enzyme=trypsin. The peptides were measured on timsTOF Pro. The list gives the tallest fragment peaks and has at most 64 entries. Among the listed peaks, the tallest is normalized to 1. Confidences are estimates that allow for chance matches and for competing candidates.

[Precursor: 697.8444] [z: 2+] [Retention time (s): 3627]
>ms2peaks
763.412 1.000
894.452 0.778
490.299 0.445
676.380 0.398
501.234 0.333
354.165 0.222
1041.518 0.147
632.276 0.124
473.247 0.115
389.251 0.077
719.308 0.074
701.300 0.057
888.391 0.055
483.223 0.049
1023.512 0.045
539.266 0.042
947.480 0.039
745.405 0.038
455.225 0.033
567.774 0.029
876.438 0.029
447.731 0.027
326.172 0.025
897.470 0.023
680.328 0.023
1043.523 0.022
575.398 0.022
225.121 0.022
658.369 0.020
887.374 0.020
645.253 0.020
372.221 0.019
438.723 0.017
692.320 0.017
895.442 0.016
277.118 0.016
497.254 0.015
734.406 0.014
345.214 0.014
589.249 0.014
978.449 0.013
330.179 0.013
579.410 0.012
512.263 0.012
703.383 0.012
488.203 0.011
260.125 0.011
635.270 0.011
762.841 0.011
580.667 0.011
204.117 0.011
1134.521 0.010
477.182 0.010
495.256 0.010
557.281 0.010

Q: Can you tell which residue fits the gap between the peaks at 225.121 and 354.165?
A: The match is glutamate (E): gap 129.044, residue mass 129.043.

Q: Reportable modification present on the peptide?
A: Yes, it carries cyclisation to pyroglutamate on the N-terminus.

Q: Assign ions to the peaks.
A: 389.251 is y(3) +TLR, 490.299 is y(4) +T, 676.380 is y(5) +W, 763.412 is y(6) +S, 894.452 is y(7) +M, 447.731 is y(7) 2+, 1041.518 is y(8) +F, 225.121 is b(2) +(-17.03)-QI, 354.165 is b(3) +E, 501.234 is b(4) +F, 632.276 is b(5) +M, 719.308 is b(6) +S, 372.221 is y(3)-NH3, 658.369 is y(5)-H2O, 330.179 is y(5)-NH3 2+, 745.405 is y(6)-H2O, 876.438 is y(7)-H2O, 438.723 is y(7)-H2O 2+, 1023.512 is y(8)-H2O, 512.263 is y(8)-H2O 2+, 483.223 is b(4)-H2O, 701.300 is b(6)-H2O, 887.374 is b(7)-H2O, 326.172 is a(3), 277.118 is int. EF

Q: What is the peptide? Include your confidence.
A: (-17.03)-QIEFMSWTTLR
Conf.: 0.99
Lower-ranked matches: none

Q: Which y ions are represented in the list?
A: y3, y4, y5, y6, y7 and y8.